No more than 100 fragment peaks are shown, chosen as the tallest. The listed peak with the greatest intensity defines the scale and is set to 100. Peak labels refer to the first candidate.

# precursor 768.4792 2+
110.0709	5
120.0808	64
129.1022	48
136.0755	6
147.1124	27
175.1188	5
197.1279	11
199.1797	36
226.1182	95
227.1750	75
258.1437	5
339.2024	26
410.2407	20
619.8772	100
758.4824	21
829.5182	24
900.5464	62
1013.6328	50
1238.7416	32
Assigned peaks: {"147.11": "y(1)", "758.48": "y(7)", "829.52": "y(8)", "900.55": "y(9)", "1013.63": "y(10)", "1238.74": "y(12)", "619.88": "y(12)²⁺", "227.18": "b(2)", "129.10": "y(1)-H2O", "199.18": "a(2)", "226.12": "int PQ", "339.20": "int PQL", "410.24": "int LAPQ"}
Peptide call: ILAPQLAAGNTLLLK
Probability: 99%
PTMs: none; Error: -0.5 ppm; Bond coverage: 7 of 14; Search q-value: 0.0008; Neutral mass: 1534.944 Da; Order not shown by the fragments: P4-Q5, G9-L14

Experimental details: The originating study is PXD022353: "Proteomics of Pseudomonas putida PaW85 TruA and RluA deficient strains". Organism of origin: Pseudomonas putida KT2440. The sample: strain: PaW85 (KT2440 isogenic); material: whole cells; genotype: truA deletion; medium: M9 glucose + casamino acids; time: mid-log phase. The proteins were cleaved with trypsin. Acquisition instrument: LTQ Orbitrap XL.